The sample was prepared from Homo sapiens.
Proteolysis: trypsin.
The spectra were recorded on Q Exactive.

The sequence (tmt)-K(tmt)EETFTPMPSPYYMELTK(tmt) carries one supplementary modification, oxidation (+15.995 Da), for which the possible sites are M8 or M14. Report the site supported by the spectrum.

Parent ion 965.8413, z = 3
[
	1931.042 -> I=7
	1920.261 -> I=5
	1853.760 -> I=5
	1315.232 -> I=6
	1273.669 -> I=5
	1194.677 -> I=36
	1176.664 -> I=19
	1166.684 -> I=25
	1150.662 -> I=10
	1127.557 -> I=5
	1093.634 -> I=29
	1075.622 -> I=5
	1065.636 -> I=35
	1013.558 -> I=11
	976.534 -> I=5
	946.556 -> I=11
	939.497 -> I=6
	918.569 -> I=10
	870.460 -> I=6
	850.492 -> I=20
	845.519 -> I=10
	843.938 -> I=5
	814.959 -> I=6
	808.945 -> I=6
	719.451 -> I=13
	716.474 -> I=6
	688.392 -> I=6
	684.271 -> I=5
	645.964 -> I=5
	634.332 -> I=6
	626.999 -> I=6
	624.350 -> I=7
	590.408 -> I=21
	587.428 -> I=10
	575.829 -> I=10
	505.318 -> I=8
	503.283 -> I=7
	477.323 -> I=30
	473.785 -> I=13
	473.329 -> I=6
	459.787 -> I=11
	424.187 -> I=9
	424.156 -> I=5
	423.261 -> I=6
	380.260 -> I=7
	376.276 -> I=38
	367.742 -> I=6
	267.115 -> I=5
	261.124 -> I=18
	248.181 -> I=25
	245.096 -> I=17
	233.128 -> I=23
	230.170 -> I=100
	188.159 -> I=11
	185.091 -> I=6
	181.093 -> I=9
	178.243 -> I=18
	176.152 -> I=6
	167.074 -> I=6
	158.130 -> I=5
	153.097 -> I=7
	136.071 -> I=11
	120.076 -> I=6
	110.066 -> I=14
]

y5 at 850.492, y6 at 1013.558 and y8 at 1273.669: consistent with M8, not with M14. The site is M8, and the peptide is written (tmt)-K(tmt)EETFTPM(ox)PSPYYMELTK(tmt).

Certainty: very strong, 99%
Fragment matches: 230.170 = intact tag | 376.276 = y1 | 423.261 = b3++ | 424.156 = int YME | 424.187 = int PYY | 473.785 = b4++ | 477.323 = y2 | 587.428 = b1 | 590.408 = y3 | 684.271 = int PYYME | 716.474 = b2 | 719.451 = y4 | 845.519 = b3 | 850.492 = y5 | 918.569 = a4 | 946.556 = b4 | 1013.558 = y6 | 1065.636 = a5 | 1075.622 = b5-H2O | 1093.634 = b5 | 1166.684 = a6 | 1176.664 = b6-H2O | 1194.677 = b6 | 1273.669 = y8